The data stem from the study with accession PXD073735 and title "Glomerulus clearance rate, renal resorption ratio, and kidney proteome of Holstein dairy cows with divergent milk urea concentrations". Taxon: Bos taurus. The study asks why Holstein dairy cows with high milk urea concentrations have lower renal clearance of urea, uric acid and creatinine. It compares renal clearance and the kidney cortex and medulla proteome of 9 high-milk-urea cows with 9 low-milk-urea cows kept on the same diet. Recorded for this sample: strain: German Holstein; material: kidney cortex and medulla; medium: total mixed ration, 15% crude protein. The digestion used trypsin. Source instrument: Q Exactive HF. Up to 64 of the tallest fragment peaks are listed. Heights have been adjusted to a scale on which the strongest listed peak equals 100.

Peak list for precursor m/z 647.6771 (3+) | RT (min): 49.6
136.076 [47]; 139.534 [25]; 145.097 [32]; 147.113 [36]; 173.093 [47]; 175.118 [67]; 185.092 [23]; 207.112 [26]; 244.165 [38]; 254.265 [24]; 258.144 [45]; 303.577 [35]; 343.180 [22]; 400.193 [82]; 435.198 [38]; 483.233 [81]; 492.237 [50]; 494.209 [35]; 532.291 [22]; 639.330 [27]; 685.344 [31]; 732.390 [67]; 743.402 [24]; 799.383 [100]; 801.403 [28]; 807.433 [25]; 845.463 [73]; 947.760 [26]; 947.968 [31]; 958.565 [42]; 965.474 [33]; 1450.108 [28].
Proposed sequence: HRYEVNPSLISQLEQK
Probability: 0.90
Elemental formula: C85H137N25O27
Monoisotopic mass: 1940.0116 Da
Matched intensity: 56%
Cleavages seen: 6 of 15
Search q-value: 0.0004
Taxon: Bos taurus
Neutral mass: 1940.009 Da
Assignments: 799.383 [b6], 400.193 [b6 2+], 483.233 [b8-H2O 2+], 845.463 [y7], 732.390 [y6], 492.237 [b8 2+], 136.076 [imm. Y], 258.144 [y2-NH3], 958.565 [y8], 147.113 [y1], 965.474 [b8-H2O], 685.344 [b5], 185.092 [int. PS], 343.180 [b5 2+]